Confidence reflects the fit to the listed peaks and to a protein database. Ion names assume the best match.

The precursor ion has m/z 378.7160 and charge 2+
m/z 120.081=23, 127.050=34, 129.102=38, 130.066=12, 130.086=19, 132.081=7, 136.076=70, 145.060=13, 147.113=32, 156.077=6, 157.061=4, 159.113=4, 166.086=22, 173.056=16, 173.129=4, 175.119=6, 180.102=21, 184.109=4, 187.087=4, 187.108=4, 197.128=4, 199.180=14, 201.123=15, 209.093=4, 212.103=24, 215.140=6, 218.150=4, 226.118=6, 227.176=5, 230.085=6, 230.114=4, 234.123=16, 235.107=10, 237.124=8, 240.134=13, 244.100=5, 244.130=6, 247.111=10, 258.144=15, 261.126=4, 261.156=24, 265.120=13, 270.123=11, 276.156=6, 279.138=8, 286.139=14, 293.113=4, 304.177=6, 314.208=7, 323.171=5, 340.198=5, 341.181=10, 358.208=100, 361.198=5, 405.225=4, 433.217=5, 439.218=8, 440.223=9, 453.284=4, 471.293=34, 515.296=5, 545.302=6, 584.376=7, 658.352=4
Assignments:
  147.113 y1
  261.156 y2
  358.208 y3
  471.293 y4
  584.376 y5
  173.056 b2
  286.139 b3
  129.102 y1-H2O
  130.086 y1-NH3
  244.130 y2-NH3
  340.198 y3-H2O
  341.181 y3-NH3
  453.284 y4-H2O
  145.060 a2
  258.144 a3
Likeliest peptide: GDILPNK
How sure: 0.99
PTMs: none | Theoretical neutral mass: 755.4178 Da | Explained intensity: 41% | Taxon: Homo sapiens | Termini: one end was not made by the enzyme | Order not shown by the fragments: G1-D2

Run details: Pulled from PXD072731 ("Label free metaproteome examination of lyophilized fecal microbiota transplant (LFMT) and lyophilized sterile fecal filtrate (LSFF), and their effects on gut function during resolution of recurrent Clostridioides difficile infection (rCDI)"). The sample was prepared from Homo sapiens. Metaproteomics of stool from recurrent Clostridioides difficile infection patients treated with lyophilized fecal microbiota transplant (LFMT) or lyophilized sterile fecal filtrate (LSFF), at baseline and 24 weeks after treatment. The investigational products themselves were also compared, split into soluble and insoluble fractions. The runs here appear to be the investigational product fractions. Products resuspended in water, centrifuged into soluble and insoluble fractions; SDS boiling, bead-beating, FASP trypsin/LysC digestion, C18 cleanup; label-free DDA on Vanquish Neo nanoLC with EASY-Spray C18 column and Orbitrap Exploris 480. The digestion used trypsin. Spectra were acquired by HCD fragmentation; the instrument was Orbitrap Exploris 480.